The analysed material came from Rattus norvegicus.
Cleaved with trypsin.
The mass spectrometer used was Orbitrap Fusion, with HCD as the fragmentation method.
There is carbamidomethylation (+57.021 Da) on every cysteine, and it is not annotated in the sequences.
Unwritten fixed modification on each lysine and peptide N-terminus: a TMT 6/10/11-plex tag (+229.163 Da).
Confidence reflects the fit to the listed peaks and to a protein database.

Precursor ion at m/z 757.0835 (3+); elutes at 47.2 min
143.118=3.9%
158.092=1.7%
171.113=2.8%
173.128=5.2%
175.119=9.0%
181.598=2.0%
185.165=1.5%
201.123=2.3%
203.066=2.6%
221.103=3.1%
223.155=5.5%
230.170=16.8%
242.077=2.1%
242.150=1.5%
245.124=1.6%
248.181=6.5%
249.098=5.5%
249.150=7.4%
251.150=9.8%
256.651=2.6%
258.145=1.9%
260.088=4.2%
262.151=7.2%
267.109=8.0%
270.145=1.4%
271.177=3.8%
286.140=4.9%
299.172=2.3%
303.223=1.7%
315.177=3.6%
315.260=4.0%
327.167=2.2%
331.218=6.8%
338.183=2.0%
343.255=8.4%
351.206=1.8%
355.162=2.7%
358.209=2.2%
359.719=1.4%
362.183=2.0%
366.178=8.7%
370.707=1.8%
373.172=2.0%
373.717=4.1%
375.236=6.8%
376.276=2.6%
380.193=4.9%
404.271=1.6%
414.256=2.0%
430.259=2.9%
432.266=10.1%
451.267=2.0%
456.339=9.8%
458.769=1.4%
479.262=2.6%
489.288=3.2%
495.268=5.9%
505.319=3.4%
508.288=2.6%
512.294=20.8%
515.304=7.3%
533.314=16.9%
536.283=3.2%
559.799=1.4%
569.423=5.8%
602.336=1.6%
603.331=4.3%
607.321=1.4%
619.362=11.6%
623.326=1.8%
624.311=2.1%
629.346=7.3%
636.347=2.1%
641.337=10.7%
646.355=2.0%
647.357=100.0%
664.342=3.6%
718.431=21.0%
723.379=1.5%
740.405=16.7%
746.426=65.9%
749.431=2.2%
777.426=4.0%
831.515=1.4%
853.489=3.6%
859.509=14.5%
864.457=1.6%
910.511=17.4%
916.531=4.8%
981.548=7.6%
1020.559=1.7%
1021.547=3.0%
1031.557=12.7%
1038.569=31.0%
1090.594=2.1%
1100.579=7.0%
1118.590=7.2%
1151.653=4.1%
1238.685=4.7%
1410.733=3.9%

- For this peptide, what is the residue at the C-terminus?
  Arginine, i.e. R.

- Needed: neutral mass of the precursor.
  (m/z − 1.00728) × 3 = 2268.229 Da.

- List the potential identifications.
  TTTNVLGDSLGAGIVEHLSR [99%]

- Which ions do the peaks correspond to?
  143.12,int LG-CO
158.09,y1-NH3+
171.11,int LG
173.13,int SL-CO
175.12,y1+
201.12,int SL
203.07,int DS
223.16,int HL-CO
230.17,intact tag
242.08,int GDS-H2O
242.15,int LGA
245.12,y2-NH3+
249.10,int EH-H2O
251.15,int HL
256.65,y4++
258.15,int SLG
260.09,int GDS
262.15,y2+
267.11,int EH
286.14,int LGD
299.17,int LGAG
303.22,a1+
331.22,b1+
338.18,int HLS
358.21,y3-NH3+
362.18,int EHL-H2O
366.18,int VEH
370.71,y6++
373.17,int LGDS
375.24,y3+
380.19,int EHL
404.27,a2+
414.26,b2-H2O+
432.27,b2+
479.26,int IVEH
495.27,y4-NH3+
505.32,a3+
512.29,y4+
515.30,b3-H2O+
533.31,b3+
619.36,a4+
623.33,y5-H2O+
624.31,y5-NH3+
629.35,b4-H2O+
641.34,y5+
647.36,b4+
718.43,a5+
723.38,y6-NH3+
740.41,y6+
746.43,b5+
831.52,a6+
853.49,y7+
859.51,b6+
910.51,y8+
916.53,b7+
981.55,y9+
1020.56,y10-H2O+
1021.55,y10-NH3+
1031.56,b8+
1038.57,y10+
1090.59,a9+
1100.58,b9-H2O+
1118.59,b9+
1151.65,y11+
1238.69,y12+
1410.73,y14+

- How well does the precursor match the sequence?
  The error is +0.4 ppm relative to the theoretical m/z of 757.0832.

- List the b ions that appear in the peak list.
  b1, b2, b3, b4, b5, b6, b7, b8 and b9.